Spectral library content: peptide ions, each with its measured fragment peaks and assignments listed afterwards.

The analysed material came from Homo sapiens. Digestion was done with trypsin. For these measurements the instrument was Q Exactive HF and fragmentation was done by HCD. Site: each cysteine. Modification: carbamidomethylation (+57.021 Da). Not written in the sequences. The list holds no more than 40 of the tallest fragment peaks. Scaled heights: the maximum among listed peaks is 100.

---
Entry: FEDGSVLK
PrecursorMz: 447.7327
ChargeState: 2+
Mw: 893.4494
peakList:
  120.081: 73  # imm. F
  129.102: 4  # y1-H2O
  130.086: 3  # y1-NH3
  147.113: 5  # y1
  149.024: 2
  149.045: 14
  150.043: 2
  151.042: 6
  167.055: 16
  168.054: 4
  169.052: 6
  177.102: 2
  178.053: 2
  186.092: 4
  210.025: 2
  223.064: 6
  225.043: 7
  226.042: 2
  227.039: 4
  242.077: 2  # DGS-H2O internal
  249.123: 20  # a2
  260.088: 4  # DGS internal
  260.197: 8  # y2
  277.118: 6  # b2
  326.984: 3
  341.018: 3
  341.146: 5
  343.016: 12
  344.995: 5
  359.028: 29
  359.156: 3  # DGSV internal
  361.026: 100
  371.119: 2
  429.089: 2
  431.087: 5
  470.187: 2
  503.319: 6  # y5
  618.346: 18  # y6
  729.378: 3  # y7-H2O
  747.388: 9  # y7
Confidence: 99%